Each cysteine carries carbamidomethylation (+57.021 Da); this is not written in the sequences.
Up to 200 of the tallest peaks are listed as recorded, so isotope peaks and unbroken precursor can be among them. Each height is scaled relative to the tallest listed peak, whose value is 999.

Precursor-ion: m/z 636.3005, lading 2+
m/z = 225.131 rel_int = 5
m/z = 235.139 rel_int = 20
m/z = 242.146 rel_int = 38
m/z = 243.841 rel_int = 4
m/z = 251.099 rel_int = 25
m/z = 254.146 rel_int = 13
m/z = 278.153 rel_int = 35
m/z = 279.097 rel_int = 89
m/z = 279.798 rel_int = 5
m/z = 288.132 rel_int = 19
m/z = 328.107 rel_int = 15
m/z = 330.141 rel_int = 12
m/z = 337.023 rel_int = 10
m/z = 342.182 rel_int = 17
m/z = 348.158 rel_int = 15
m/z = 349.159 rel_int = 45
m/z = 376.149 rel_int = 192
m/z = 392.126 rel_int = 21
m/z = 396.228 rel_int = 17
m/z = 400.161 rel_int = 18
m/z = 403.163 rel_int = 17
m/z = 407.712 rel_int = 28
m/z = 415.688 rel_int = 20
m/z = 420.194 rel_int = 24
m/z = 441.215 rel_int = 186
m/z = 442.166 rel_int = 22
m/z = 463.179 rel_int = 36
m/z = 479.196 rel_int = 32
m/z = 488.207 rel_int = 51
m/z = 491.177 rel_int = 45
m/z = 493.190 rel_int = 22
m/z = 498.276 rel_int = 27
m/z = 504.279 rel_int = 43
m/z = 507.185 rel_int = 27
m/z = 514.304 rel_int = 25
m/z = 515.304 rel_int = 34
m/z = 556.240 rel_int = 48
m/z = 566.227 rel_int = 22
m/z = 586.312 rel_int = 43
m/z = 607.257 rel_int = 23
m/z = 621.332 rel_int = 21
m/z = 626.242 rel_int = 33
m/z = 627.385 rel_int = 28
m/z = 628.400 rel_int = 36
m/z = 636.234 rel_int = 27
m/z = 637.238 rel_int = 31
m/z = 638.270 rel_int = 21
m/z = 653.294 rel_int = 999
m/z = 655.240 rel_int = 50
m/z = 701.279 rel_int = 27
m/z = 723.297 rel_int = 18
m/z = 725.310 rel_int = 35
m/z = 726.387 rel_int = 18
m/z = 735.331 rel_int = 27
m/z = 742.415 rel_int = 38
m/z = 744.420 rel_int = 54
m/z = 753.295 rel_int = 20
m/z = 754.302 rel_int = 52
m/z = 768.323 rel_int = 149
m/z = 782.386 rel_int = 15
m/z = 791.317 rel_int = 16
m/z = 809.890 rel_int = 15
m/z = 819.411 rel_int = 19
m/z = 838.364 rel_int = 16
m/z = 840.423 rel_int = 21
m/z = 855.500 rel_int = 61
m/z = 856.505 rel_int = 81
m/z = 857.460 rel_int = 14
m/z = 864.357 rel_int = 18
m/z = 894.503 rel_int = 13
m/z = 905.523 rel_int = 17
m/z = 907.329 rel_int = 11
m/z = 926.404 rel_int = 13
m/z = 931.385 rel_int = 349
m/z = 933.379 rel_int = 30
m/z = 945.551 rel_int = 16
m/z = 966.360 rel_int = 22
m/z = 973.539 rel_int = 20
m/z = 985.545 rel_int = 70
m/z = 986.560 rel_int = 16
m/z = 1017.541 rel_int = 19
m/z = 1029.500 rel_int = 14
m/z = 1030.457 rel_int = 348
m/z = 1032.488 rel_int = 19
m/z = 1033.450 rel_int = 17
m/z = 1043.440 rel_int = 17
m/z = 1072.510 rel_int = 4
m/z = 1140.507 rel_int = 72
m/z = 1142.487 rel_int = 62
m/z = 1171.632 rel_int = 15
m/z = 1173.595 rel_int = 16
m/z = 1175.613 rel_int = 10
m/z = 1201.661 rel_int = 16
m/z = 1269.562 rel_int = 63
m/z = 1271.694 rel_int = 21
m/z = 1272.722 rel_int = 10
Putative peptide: IQVYDPDYMK - 99%
Mods: none; Molecular formula: C58H86N12O18S; Mass error: -3.1 ppm; Matched intensity: 56%; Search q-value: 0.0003; Order not fixed by the main ion series: I1-Q2, M9-K10
Fragment ions: 278.153 is y2 | 441.215 is y3 | 556.240 is y4 | 653.294 is y5 | 768.323 is y6 | 931.385 is y7 | 1030.457 is y8 | 242.146 is b2 | 504.279 is b4 | 376.149 is y6-NH3++ | 1140.507 is y9-H2O | 279.097 is int YD | 491.177 is int YDPD | 507.185 is int PDYM

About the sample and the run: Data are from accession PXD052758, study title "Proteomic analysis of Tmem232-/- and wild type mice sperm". The specimen is from Mus musculus. Experimental condition: material: sperm from caudal epididymis; time: 8 weeks old; multiplexed genotypes: Tmem232 knockout and wild type. Enzyme: trypsin. Instrument: timsTOF Pro. Fragment m/z values are singly charged equivalents where a charge could be assigned, and as recorded otherwise.